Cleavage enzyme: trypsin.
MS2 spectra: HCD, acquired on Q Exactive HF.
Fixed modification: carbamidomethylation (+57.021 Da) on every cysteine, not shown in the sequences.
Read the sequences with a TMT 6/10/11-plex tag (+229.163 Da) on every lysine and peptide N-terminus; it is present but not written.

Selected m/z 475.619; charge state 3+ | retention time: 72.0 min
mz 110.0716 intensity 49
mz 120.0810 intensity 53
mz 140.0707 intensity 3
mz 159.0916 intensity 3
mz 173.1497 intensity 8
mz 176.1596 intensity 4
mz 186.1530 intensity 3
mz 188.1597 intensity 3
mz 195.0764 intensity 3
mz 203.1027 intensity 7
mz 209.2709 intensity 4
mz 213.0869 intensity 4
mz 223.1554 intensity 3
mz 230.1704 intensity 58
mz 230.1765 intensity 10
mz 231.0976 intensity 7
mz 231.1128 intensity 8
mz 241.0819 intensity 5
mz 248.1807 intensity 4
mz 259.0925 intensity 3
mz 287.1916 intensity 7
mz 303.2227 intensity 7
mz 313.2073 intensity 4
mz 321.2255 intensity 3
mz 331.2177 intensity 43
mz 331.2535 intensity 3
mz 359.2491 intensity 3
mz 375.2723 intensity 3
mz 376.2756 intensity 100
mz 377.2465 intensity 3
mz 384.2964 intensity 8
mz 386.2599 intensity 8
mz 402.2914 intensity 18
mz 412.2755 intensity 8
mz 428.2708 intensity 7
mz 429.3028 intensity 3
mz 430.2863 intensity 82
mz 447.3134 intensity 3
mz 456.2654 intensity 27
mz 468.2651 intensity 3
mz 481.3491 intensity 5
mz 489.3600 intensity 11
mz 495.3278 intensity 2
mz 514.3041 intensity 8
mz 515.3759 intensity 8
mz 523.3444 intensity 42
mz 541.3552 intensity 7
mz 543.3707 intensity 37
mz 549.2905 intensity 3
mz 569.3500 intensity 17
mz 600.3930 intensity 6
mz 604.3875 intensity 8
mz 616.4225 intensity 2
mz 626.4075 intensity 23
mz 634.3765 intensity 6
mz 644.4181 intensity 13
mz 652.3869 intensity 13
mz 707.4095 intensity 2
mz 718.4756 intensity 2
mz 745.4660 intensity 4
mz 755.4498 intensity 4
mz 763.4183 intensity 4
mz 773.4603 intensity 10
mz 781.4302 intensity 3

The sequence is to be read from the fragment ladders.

Given a precursor m/z of 475.619 and a charge of 3+, the neutral mass equals 1423.835 Da.

y ladder as read from the C-terminus, with water plus a proton (19.018) as the base:
y1 376.2756: +357.2578 = K(+229.16)
y2 523.3444: +147.0688 = F
y3 652.3869: +129.0425 = E
y4 781.4302: +129.0433 = E
MH+ - last y ion: 643.41 = residues left unassigned

b series (read from the N-terminus; start 1.007, a proton):
b1 331.2177: +330.2104 = T with the terminal +229.16
b2 430.2863: +99.0686 = V
b3 543.3707: +113.0844 = L/I
b4 644.4181: +101.0474 = T
b5 773.4603: +129.0422 = E
Remaining mass between the last b ion and MH+ - H2O: 633.37 = residues left unassigned

The match is TVITEEFK (calculated mass 1423.833 Da). The ladders do not distinguish L from I.

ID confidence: 99%
Ions assigned:
120.0810,immonium F
203.1027,internal TE-28
213.0869,internal TE-18
230.1704,tag ion
231.0976,internal TE
241.0819,internal EE-18
259.0925,internal EE
303.2227,a1
331.2177,b1
359.2491,y1-17
376.2756,y1
402.2914,a2
412.2755,b2-18
430.2863,b2
515.3759,a3
523.3444,y2
543.3707,b3
616.4225,a4
626.4075,b4-18
634.3765,y3-18
644.4181,b4
652.3869,y3
745.4660,a5
755.4498,b5-18
763.4183,y4-18
773.4603,b5
781.4302,y4